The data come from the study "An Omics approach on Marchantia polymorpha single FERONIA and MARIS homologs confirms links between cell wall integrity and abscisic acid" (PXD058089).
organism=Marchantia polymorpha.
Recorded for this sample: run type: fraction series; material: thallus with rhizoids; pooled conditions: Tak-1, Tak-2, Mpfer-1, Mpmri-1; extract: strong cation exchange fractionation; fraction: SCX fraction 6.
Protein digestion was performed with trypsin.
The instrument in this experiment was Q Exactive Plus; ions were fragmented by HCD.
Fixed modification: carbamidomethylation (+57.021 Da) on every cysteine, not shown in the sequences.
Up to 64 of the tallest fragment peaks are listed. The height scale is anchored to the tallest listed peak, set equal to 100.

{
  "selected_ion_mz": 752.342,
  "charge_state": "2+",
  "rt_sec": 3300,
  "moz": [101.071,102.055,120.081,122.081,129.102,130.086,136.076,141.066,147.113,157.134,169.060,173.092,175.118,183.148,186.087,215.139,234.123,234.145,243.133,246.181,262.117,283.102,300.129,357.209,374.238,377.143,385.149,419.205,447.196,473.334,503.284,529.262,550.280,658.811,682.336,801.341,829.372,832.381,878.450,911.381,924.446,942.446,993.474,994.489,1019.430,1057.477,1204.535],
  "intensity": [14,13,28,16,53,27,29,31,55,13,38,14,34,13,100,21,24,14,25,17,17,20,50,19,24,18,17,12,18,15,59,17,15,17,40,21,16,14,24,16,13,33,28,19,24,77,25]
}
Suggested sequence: ANNFDLM(diox)YEQVK
Confidence in the match: 90%
Share of listed intensity explained: 64%
Backbone bonds with an ion: 9 of 11
Source protein: Phosphoribulokinase (AXG93_4225s1160, A0A176WTE0)
Protein positions: 166-177
Species: Marchantia polymorpha
Measured neutral mass: 1502.669 Da
Residues whose order the peaks leave open: A1-N2, M7-Y8
Peak assignments: 101.071 [imm. Q], 102.055 [imm. E], 120.081 [imm. F], 129.102 [y1-H2O], 130.086 [y1-NH3], 136.076 [imm. Y], 147.113 [y1], 169.060 [b2-NH3], 186.087 [b2], 234.123 [NF-CO internal], 246.181 [y2], 262.117 [NF internal], 283.102 [b3-NH3], 300.129 [b3], 357.209 [y3-NH3], 374.238 [y3], 377.143 [NFD internal], 419.205 [a4], 447.196 [b4], 503.284 [y4], 829.372 [y6], 924.446 [y7-H2O], 942.446 [y7], 1057.477 [y8], 1204.535 [y9]